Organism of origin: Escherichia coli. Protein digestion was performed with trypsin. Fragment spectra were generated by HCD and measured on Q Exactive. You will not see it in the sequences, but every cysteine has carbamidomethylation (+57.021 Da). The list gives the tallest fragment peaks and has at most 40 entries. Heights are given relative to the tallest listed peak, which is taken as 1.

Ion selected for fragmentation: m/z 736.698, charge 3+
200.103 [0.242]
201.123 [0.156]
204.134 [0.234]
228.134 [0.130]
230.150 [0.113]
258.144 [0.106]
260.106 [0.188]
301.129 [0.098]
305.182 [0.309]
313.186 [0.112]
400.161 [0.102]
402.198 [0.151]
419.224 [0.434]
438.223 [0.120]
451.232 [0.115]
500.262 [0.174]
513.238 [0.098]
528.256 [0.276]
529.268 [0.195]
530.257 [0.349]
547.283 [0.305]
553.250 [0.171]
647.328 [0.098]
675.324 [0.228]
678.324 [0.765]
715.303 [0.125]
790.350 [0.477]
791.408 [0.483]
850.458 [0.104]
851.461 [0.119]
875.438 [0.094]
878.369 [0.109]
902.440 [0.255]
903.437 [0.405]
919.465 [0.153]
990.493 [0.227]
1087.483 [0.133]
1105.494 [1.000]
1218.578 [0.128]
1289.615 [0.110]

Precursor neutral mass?
Evaluating 3 × (m/z − 1.00728) gives 2207.072 Da.

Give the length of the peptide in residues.
Length: 19 residues.

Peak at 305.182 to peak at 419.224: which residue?
That is a gap of 114.042, so it matches asparagine (N) (residue mass 114.043).

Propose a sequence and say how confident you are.
  LNYHFDISDIAQLMQNTGK, high, 99%

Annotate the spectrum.
204.134 is y2 | 305.182 is y3 | 419.224 is y4 | 547.283 is y5 | 678.324 is y6 | 791.408 is y7 | 919.465 is y8 | 228.134 is b2 | 528.256 is b4 | 675.324 is b5 | 790.350 is b6 | 903.437 is b7 | 1105.494 is b9 | 553.250 is b9++ | 1218.578 is b10 | 1289.615 is b11 | 402.198 is y4-NH3 | 529.268 is y5-H2O | 530.257 is y5-NH3 | 902.440 is y8-NH3 | 451.232 is y8-H2O++ | 1087.483 is b9-H2O | 500.262 is a4 | 647.328 is a5 | 875.438 is a7 | 200.103 is int AQ | 201.123 is int IS | 260.106 is int MQ | 301.129 is int YH | 313.186 is int IAQ | 400.161 is int HFD

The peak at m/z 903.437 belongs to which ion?
The ion at m/z 903.437 is b7, corresponding to the first 7 residues (LNYHFDI), charge 1+.